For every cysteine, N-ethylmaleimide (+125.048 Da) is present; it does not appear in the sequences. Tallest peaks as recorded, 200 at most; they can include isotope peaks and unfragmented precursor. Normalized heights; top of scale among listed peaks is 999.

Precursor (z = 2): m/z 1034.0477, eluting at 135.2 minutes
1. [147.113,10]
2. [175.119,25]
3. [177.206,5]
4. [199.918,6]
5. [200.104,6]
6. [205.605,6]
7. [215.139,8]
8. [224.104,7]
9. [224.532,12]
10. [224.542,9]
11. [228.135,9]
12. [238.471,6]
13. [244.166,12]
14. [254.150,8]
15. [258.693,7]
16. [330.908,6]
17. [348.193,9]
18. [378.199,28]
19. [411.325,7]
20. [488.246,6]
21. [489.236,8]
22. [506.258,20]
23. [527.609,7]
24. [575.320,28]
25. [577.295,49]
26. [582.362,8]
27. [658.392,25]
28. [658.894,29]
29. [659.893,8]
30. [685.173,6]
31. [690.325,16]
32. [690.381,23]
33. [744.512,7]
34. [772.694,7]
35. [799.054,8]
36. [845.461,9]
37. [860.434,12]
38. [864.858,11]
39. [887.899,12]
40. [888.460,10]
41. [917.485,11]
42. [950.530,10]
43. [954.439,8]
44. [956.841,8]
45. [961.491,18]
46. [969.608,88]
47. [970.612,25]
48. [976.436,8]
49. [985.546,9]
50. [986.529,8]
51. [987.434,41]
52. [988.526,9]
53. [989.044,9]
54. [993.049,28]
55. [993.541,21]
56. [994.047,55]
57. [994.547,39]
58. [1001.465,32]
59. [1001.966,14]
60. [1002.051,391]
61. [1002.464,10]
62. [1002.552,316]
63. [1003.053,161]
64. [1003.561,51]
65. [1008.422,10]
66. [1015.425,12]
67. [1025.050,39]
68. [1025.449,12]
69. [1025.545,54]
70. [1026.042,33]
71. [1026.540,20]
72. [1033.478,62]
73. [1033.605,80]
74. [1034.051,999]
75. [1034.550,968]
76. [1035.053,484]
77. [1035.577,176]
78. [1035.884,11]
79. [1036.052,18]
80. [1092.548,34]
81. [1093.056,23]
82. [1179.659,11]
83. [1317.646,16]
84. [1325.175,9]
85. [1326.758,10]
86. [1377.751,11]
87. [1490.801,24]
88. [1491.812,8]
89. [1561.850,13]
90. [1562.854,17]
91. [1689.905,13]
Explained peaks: 147.113 (y1), 378.199 (y4), 506.258 (y5), 577.295 (y6), 690.381 (y7), 950.530 (y9), 690.325 (b6), 860.434 (b8), 988.526 (b9), 1490.801 (b13), 1561.850 (b14), 1689.905 (b15), 845.461 (b15++), 917.485 (b17++), 488.246 (y5-H2O), 489.236 (y5-NH3), 1002.051 (prec-CH4SO++), 1025.050 (prec-H2O++), 1025.545 (prec-NH3++), 1034.051 (prec++), 1002.552 (prec-CH4SO++ isotope), 1003.053 (prec-CH4SO++ 2nd isotope), 1003.561 (prec-CH4SO++ 3rd isotope), 1026.042 (prec-NH3++ isotope), 1026.540 (prec-NH3++ 2nd isotope), 1034.550 (prec++ isotope), 1035.053 (prec++ 2nd isotope), 1491.812 (b13 isotope), 1562.854 (b14 isotope)
Candidate peptides:
- RGM(ox)TVEGLKEFIIAQGSSK, 99%
Molecular formula: C89H151N25O29S | Theoretical neutral mass: 2066.0830 Da | Error: -1.1 ppm | Share of listed intensity explained: 76% | Bond coverage: 10 of 18 | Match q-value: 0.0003 | Source protein: Bifunctional glutamate/proline--tRNA ligase (GluProRS, P28668) | Protein positions: 470-488 | Neutral mass: 2066.081 Da | Order taken from the database: R1-E6, G7-L8, F11-I12, G16-S17

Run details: Sample organism: Drosophila melanogaster. The study asks how the E3 ubiquitin ligase Hakai contributes to the m6A mRNA methyltransferase complex in Drosophila S2R+ cells. Proteome analyses compared Hakai-depleted cells with lacZ dsRNA control cells using SILAC forward and reverse label swaps, and label-free proteomes were acquired for control knockdowns. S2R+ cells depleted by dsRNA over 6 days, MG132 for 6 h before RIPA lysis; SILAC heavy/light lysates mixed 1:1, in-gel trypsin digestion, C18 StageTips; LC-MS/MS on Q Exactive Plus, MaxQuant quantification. Experimental condition: strain: S2R+; material: cells; genotype: control knockdown (lacZ dsRNA). Digestion enzyme: trypsin. Acquired on Q Exactive Plus with HCD.